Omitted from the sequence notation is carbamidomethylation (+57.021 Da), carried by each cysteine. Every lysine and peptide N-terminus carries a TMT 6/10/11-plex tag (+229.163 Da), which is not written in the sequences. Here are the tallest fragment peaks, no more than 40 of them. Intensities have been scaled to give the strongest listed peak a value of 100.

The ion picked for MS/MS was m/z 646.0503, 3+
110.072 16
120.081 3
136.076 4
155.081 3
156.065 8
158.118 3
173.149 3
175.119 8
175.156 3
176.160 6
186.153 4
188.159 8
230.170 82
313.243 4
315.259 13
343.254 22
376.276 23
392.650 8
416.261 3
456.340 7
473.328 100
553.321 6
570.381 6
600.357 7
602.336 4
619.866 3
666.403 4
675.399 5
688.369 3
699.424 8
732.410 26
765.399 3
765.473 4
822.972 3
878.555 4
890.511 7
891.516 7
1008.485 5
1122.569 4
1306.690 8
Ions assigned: 376.276 [y1], 473.328 [y2], 343.254 [b1], 456.340 [b2], 570.381 [b3], 699.424 [b4], 732.410 [b8++], 315.259 [a1], 602.336 [int(KED)], 765.399 [int(YKED)], 136.076 [imm. Y], 230.170 [whole tag]
Hits:
#1 LINEYKEDPK (prob. 99%)
Elemental formula: C80[13C]12H149N16[15N]3O25
Calculated mass: 1935.1286 Da
Precursor mass error: +0.3 ppm
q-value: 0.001
Observed mass: 1935.129 Da

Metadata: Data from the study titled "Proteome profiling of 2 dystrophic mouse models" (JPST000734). Sampled organism(s): Mus musculus. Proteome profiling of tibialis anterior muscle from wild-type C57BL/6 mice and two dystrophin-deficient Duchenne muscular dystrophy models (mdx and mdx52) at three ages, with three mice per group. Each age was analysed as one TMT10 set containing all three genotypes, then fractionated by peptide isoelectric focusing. Sample details: strain: C57BL/6 background; material: tibialis anterior muscle; health: mixed: healthy and Duchenne muscular dystrophy models; multiplexed genotypes: wild type, mdx, mdx52 (3 mice each); fraction: IEF fraction 64. Proteins were subjected to digestion with trypsin. Note that the data were acquired on Q Exactive with HCD fragmentation.